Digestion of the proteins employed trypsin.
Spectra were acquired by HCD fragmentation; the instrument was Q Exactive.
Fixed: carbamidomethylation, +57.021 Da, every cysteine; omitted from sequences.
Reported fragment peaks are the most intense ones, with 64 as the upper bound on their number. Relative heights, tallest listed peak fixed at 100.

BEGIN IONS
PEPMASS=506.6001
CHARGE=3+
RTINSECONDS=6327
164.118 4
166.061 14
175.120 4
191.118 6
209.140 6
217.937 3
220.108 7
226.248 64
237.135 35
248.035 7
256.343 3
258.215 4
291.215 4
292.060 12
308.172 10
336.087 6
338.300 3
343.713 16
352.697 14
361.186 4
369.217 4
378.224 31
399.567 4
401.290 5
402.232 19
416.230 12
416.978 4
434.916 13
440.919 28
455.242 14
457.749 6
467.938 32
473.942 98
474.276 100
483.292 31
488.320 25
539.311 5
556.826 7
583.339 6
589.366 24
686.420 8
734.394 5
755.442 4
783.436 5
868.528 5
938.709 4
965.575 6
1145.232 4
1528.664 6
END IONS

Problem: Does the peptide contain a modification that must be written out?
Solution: Yep: phosphorylation on S7.

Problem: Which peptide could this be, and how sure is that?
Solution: VHAFPLS(+79.97)PTSLLR
ID confidence: 99%

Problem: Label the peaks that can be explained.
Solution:
prec-H3PO4+++ 13C: 474.276
prec-H3PO4+++: 473.942
b2: 237.135
y7-H3PO4++: 378.224
y9-H3PO4++: 483.292
y4: 488.320
y5: 589.366
y6++: 343.713
b4: 455.242
b8-H3PO4++: 416.230
b3: 308.172
y6: 686.420
y10-H3PO4++: 556.826
y9-H3PO4: 965.575
a2: 209.140
b7-H3PO4: 734.394
y3: 401.290
y8-H3PO4: 868.528
y1: 175.120
y7-H3PO4: 755.442

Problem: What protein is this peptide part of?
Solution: Protein-tyrosine-phosphatase MKP1 (MKP1, Q9C5S1), residues 289 to 301 (other genes whose proteins hold it: 4).

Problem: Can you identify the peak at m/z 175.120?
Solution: At m/z 175.120: y1, corresponding to the last residue (R), charge 1+.

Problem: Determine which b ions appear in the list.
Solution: b2, b3 and b4.

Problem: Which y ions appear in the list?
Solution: y1, y3, y4, y5 and y6.